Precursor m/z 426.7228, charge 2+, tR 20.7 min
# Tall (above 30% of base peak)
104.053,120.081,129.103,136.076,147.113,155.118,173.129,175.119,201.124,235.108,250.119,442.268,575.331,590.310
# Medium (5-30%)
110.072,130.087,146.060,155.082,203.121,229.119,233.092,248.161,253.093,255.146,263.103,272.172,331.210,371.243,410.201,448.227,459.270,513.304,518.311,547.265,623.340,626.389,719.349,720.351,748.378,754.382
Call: NYGFVPR
Probability: 99%
Modified residues: none
Elemental formula: C40H57N11O10
Theoretical neutral mass: 851.4290 Da
Bonds covered: 5 of 6
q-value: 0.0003
Neutral mass: 851.431 Da
Specificity: one end was not made by the enzyme
Order taken from the database: N1-Y2
Peak annotations: {"120.081": "imm F", "136.076": "imm Y", "175.119": "y1+", "250.119": "a2+", "255.146": "y2-NH3+", "272.172": "y2+", "371.243": "y3+", "518.311": "y4+", "575.331": "y5+"}

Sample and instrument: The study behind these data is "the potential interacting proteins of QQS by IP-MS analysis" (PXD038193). Organism: Arabidopsis thaliana. Sample details: material: anthers; time: flower stage 12-15; genotype: wild type; extract: anti-FLAG immunoprecipitation. Protease for the digest: trypsin. Recorded with HCD fragmentation (instrument: LTQ).